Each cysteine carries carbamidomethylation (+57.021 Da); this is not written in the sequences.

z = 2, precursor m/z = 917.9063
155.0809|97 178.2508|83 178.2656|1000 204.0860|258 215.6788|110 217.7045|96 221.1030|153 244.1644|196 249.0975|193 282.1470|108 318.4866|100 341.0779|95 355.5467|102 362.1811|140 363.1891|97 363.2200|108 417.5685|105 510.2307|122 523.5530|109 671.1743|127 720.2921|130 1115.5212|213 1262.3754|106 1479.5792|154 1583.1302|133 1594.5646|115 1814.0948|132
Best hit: (pyro)-QHLENDPGSGEDTDIPK
Certainty: good
Runners-up: nothing close
Molecular formula: C76H115N21O32; Theoretical neutral mass: 1833.8017 Da; Bond coverage: 4 of 16; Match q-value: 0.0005
Peak assignments: 1115.5212 [y_11], 244.1644 [y_2], 249.0975 [b_2], 221.1030 [a_2], 362.1811 [b_3], 720.2921 [b_6]

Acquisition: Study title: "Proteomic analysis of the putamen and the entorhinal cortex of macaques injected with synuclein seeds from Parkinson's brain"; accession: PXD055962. Digestion was done with trypsin. MS instrument: Orbitrap Fusion Lumos | fragmentation: HCD.